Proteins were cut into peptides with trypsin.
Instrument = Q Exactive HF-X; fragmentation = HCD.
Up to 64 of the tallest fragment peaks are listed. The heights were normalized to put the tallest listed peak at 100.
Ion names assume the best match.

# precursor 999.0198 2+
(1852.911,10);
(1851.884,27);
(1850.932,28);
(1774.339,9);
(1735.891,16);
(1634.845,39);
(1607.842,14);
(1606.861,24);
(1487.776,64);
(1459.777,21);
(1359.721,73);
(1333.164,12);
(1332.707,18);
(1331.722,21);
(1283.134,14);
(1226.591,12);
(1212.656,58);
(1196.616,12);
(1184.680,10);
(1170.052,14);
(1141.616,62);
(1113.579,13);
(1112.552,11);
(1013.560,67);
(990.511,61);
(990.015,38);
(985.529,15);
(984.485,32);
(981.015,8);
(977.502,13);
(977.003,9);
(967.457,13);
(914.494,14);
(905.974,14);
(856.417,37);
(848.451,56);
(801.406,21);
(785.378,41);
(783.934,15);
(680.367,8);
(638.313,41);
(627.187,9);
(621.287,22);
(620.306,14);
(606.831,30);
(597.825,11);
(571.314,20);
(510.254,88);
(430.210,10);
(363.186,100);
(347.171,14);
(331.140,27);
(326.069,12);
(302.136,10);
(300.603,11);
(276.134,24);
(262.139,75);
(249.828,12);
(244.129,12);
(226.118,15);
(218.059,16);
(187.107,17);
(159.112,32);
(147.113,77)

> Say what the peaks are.
147.113 y1 +K, 262.139 y2 +D, 363.186 y3 +T, 510.254 y4 +F, 638.313 y5 +Q, 785.378 y6 +F, 856.417 y7 +A, 984.485 y8 +Q, 1196.616 y10 +LV, 783.934 y13^2+ +TLR, 848.451 y14^2+ +E, 905.974 y15^2+ +D, 187.107 b2 +SV, 302.136 b3 +D, 801.406 b7, 914.494 b8 +L, 1013.560 b9 +V, 1141.616 b10 +Q, 571.314 b10^2+, 1212.656 b11 +A, 606.831 b11^2+, 1359.721 b12 +F, 680.367 b12^2+, 1487.776 b13 +Q, 1634.845 b14 +F, 1735.891 b15 +T, 1850.932 b16 +D, 244.129 y2-H2O, 620.306 y5-H2O, 621.287 y5-NH3, 967.457 y8-NH3, 597.825 b11-H2O^2+, 159.112 a2, 1331.722 a12, 1459.777 a13, 1606.861 a14, 990.015 p-H2O^2+, 990.511 p-NH3^2+, 276.134 int. FQ, 347.171 int. QAF

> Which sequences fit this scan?
SVDETLRLVQAFQFTDK, probability 0.99

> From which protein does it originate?
Peroxiredoxin-1 (PRDX1, Q06830), residues 152 to 168.

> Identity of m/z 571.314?
m/z 571.314 is due to b10^2+, that is, the first 10 residues (SVDETLRLVQ), charge 2+.

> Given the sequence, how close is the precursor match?
Referenced to the computed m/z of 999.0206, the error is -0.8 ppm.